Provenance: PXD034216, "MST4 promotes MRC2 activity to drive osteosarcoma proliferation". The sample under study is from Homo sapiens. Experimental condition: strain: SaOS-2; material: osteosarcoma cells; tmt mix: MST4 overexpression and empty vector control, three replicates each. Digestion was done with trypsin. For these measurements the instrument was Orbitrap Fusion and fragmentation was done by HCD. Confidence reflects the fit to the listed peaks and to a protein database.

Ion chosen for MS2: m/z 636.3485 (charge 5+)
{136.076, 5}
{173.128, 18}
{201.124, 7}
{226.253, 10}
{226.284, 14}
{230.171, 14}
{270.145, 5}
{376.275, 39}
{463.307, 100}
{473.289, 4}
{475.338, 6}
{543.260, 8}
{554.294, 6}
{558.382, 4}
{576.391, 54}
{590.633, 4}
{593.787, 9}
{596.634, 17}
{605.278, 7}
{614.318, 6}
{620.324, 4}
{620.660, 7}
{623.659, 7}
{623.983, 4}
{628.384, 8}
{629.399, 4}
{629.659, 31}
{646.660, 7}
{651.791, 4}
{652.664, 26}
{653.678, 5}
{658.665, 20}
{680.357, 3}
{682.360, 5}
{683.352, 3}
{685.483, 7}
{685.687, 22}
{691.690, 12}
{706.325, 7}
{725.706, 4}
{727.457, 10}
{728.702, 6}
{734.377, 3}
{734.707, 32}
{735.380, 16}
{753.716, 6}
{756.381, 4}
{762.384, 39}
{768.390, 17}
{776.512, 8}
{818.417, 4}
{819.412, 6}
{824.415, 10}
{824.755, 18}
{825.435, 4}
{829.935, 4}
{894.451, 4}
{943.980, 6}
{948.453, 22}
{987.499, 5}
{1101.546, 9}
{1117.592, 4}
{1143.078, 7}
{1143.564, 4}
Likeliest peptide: [TMT6plex]-MEDTLEHTDK[TMT6plex]EVSVETVSILSK[TMT6plex] (almost certain, 99%)
Elemental formula: C129[13C]12H236N29[15N]3O47S; Mass error: -1.1 ppm; Intensity explained: 61%; Cleavages seen: 17 of 21; Protein: A-kinase anchor protein 12 (AKAP12, Q02952); Position in protein: 1239-1260; Taxon: Homo sapiens; Precursor neutral mass: 3176.706 Da; Stretches of unproven order: M1-D3, D9-K10, S18-I19
Assignments:
{136.076, 5} unknown
{173.128, 18} int(TV-CO)
{201.124, 7} int(TV)
{226.253, 10} unknown
{226.284, 14} unknown
{230.171, 14} tag ion
{270.145, 5} unknown
{376.275, 39} y1
{463.307, 100} y2
{473.289, 4} int(DK[TMT6plex])
{475.338, 6} unknown
{543.260, 8} b7++
{554.294, 6} unknown
{558.382, 4} y3-H2O
{576.391, 54} y3
{590.633, 4} unknown
{593.787, 9} b8++
{596.634, 17} b11+++
{605.278, 7} b3
{614.318, 6} unknown
{620.324, 4} unknown
{620.660, 7} unknown
{623.659, 7} unknown
{623.983, 4} unknown
{628.384, 8} unknown
{629.399, 4} unknown
{629.659, 31} b12+++
{646.660, 7} unknown
{651.791, 4} unknown
{652.664, 26} unknown
{653.678, 5} unknown
{658.665, 20} b13+++
{680.357, 3} unknown
{682.360, 5} unknown
{683.352, 3} unknown
{685.483, 7} unknown
{685.687, 22} unknown
{691.690, 12} b14+++
{706.325, 7} b4
{725.706, 4} unknown
{727.457, 10} unknown
{728.702, 6} unknown
{734.377, 3} unknown
{734.707, 32} b15+++
{735.380, 16} unknown
{753.716, 6} unknown
{756.381, 4} unknown
{762.384, 39} unknown
{768.390, 17} b16+++
{776.512, 8} y5
{818.417, 4} unknown
{819.412, 6} b5
{824.415, 10} unknown
{824.755, 18} unknown
{825.435, 4} unknown
{829.935, 4} b10++
{894.451, 4} b11++
{943.980, 6} b12++
{948.453, 22} b6
{987.499, 5} b13++
{1101.546, 9} b15++
{1117.592, 4} unknown
{1143.078, 7} b16-H2O++
{1143.564, 4} b16-NH3++